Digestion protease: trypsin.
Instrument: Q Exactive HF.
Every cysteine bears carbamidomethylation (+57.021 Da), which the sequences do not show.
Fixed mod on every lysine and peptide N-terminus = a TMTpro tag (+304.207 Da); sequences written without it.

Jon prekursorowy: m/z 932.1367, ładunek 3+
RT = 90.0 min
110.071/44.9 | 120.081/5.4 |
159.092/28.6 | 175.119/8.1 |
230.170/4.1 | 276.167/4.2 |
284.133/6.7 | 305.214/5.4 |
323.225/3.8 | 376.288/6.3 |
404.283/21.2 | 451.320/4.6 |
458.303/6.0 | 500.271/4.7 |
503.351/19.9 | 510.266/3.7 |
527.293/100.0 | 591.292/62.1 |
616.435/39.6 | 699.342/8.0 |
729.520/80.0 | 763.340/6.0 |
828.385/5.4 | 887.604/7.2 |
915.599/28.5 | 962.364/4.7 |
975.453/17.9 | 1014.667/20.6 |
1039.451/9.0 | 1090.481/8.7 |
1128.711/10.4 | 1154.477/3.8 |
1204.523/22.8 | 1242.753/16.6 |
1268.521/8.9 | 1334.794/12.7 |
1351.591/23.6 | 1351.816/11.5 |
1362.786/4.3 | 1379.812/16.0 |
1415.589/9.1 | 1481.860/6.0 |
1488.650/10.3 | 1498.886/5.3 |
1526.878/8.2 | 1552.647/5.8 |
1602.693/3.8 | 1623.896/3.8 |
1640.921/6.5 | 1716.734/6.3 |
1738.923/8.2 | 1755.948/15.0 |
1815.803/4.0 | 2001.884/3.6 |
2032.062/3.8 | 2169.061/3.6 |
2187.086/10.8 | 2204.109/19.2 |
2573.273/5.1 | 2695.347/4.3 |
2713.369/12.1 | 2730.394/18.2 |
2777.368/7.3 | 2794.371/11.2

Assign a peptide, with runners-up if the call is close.
VVLLWVNNHFNDFEGDPAM[+15.9949]TR (0.99)

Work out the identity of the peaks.
527.293 y5-CH4SO | 729.520 b4 | 591.292 y5 | 110.071 imm H | 616.435 b3 | 159.092 imm W | 915.599 b5 | 1351.591 y12-CH4SO | 1204.523 y11-CH4SO | 404.283 b1 | 1014.667 b6 | 503.351 b2 | 2204.109 b16 | 975.453 y9-CH4SO | 1242.753 b8 | 1379.812 b9 | 1755.948 b12 | 1351.816 a9 | 2187.086 b16-NH3 | 1128.711 b7 | 1488.650 y13-CH4SO | 1415.589 y12 | 1039.451 y9 | 1268.521 y11 | 1090.481 y10-CH4SO | 1526.878 b10 | 1738.923 b12-NH3 | 175.119 y1 | 699.342 y7-CH4SO | 887.604 a5 | 1640.921 b11 | 1716.734 y15-CH4SO | 376.288 a1 | 763.340 y7 | 1552.647 y13 | 305.214 tag ion | 120.081 imm F | 828.385 y8-CH4SO | 1498.886 a10 | 1362.786 b9-NH3 | 276.167 y2 | 1815.803 y16-CH4SO | 1602.693 y14-CH4SO | 1623.896 b11-NH3 | 1154.477 y10 | 2032.062 b14 | 2001.884 y17-CH4SO

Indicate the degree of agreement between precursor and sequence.
Calc. m/z 932.1363, error +0.5 ppm.

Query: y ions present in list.
y1, y2, y5, y7, y9, y10, y11, y12 and y13.

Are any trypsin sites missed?
Count: 0.